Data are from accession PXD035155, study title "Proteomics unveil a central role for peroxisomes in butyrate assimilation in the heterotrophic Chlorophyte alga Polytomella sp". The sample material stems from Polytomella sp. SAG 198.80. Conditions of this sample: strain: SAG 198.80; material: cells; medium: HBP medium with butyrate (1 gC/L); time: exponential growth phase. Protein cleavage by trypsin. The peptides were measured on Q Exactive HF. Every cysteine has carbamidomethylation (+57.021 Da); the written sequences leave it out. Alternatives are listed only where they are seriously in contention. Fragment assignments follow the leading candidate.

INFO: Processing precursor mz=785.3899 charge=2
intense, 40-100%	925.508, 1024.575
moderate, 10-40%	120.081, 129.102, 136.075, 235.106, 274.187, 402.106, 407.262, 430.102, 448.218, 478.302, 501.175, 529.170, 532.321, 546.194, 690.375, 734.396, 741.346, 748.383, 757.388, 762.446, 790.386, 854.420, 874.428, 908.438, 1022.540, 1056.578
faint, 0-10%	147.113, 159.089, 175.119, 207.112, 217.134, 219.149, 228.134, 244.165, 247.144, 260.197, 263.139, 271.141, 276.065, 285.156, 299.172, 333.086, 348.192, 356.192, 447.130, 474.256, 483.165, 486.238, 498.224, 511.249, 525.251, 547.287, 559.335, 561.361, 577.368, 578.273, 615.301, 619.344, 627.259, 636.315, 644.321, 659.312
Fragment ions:
- y1 +K, 147.11
- y2 +L, 260.20
- y3 +F, 407.26
- y4 +A, 478.30
- y5 +V, 577.37
- y7 +AN, 762.45
- y8 +Y, 925.51
- y9 +V, 1024.58
- y11(2+) +NV, 619.34
- b2 +N[+0.9840]C, 276.07
- b3 +G, 333.09
- b4 +N, 447.13
- b5 +V, 546.19
- y1-18, 129.10
- b4-17, 430.10
- b5-17, 529.17
- b6-18, 627.26
- YA-28 internal, 207.11
- YA internal, 235.11
- VY internal, 263.14
- GNV internal, 271.14
- ANV internal, 285.16
- ANVA internal, 356.19
- VYAN internal, 448.22
- Imm-F, 120.08
- Imm-Y, 136.08
Candidates:
  N[+0.9840]CGNVVYANVAFLK	0.99
Bond coverage: 11 of 13 | Neutral mass: 1568.765 Da